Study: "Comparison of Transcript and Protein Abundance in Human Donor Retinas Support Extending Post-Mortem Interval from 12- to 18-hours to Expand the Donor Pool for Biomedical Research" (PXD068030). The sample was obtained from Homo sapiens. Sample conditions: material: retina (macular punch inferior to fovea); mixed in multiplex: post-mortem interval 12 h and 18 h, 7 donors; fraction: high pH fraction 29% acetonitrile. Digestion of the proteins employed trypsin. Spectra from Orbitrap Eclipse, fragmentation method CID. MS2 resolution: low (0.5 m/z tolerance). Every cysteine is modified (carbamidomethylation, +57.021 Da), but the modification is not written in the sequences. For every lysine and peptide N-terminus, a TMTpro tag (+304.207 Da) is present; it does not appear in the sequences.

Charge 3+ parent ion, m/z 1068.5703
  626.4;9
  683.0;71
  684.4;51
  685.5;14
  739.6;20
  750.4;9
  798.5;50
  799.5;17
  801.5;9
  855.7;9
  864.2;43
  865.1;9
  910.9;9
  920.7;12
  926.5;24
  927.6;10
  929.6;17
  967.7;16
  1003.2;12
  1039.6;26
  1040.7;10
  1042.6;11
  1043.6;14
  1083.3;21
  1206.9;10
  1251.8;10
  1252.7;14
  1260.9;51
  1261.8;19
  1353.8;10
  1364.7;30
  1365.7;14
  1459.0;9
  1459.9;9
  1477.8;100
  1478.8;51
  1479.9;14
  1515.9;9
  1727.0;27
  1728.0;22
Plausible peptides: {"SVCVEEENIIPYITNVLQNPDLALR": "90%"}
Formula: C135[13C]7H232N34[15N]2O45S
Calculated monoisotopic mass: 3202.6869 Da
Precursor error: +0.7 ppm
Intensity explained: 82%
Cleavages seen: 10 of 24
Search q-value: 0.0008
Protein match: Clathrin heavy chain 1 (CLTC, Q00610)
Residues: 326-350
Protein's organism: Homo sapiens
Cleavage: one end was not made by the enzyme
Stretches of unproven order: S1-V4, E5-I9, P11-I13, N15-V16, P20-A23, L24-R25
What each peak is: 684.4 y6, 798.5 y7, 926.5 y8, 1039.6 y9, 1252.7 y11, 1353.8 y12, 1727.0 y15, 864.2 y15^2+, 920.7 y16^2+, 750.4 b4, 1364.7 b9, 683.0 b9^2+, 1477.8 b10, 739.6 b10^2+, 1083.3 b16^2+, 1260.9 b19^2+, 1459.0 b23^2+, 967.7 b14-H2O^2+, 1251.8 b19-H2O^2+ or b8, 685.5 y6 isotope, 799.5 y7 isotope, 927.6 y8 isotope, 1040.7 y9 isotope, 1365.7 b9 isotope, 1478.8 b10 isotope, 1728.0 y15 isotope